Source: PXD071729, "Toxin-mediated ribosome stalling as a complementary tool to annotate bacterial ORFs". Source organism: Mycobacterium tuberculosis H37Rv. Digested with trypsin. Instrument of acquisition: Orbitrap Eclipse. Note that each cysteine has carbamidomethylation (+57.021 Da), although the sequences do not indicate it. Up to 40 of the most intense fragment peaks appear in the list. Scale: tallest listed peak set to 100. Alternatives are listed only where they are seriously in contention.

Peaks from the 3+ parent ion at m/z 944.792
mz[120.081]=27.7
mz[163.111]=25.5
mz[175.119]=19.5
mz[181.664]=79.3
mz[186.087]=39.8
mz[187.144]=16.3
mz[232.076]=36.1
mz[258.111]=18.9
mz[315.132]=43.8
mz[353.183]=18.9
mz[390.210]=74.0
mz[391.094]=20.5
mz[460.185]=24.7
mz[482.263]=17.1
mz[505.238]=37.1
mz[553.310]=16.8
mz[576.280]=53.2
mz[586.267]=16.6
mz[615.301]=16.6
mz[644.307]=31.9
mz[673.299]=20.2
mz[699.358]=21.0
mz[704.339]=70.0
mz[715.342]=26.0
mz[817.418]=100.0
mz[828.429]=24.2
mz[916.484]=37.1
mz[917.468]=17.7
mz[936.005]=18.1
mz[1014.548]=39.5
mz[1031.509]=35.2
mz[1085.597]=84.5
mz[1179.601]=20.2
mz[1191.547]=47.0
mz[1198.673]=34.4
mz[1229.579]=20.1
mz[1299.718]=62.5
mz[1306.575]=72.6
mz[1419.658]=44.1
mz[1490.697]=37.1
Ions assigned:
mz,ion
175.119,y1
390.210,y4
505.238,y5
576.280,y6
704.339,y7
817.418,y8
916.484,y9
1031.509,y10
1191.547,y11
1306.575,y12
1419.658,y13
1490.697,y14
232.076,b2
460.185,b4
644.307,b6
715.342,b7
828.429,b8
1229.579,b12
315.132,int(QAD)
391.094,int(DCD)
Candidate peptides:
#1 ACIDLAALGENTIAIDCDVLQADGGTR (99%)
Modifications: only the fixed ones; Formula: C116H194N34O44S2; Calculated monoisotopic mass: 2831.3430 Da; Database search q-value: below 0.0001; Organism: Mycobacterium tuberculosis; Observed mass: 2831.354 Da